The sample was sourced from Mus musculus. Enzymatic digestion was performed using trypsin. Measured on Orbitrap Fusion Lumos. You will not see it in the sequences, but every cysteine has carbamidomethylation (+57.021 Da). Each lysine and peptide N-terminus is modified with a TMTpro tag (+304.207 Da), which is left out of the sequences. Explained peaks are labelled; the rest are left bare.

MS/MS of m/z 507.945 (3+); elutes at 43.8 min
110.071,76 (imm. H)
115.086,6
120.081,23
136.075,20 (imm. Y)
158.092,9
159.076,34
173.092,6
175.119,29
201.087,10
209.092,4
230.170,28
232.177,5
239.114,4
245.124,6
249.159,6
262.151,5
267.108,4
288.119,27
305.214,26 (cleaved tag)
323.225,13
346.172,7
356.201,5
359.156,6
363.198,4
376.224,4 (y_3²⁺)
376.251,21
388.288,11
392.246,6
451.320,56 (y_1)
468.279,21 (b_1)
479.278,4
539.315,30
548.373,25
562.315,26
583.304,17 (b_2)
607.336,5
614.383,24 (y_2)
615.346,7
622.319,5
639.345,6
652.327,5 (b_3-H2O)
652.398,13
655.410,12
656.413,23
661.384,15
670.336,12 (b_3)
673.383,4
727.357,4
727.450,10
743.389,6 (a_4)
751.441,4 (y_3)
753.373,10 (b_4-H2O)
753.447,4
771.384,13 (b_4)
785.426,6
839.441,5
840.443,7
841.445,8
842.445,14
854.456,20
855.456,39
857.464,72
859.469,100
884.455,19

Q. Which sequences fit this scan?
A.
#1 YDSTHYK	99%

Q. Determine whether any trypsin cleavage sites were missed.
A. There are none.

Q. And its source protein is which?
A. Aldo-keto reductase family 1 member A1 (Akr1a1, Q9JII6), residues 135 to 141.

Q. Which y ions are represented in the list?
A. y1, y2 and y3.

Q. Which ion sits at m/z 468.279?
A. m/z 468.279 is labelled b_1, which refers to the first residue (Y), charge 1+.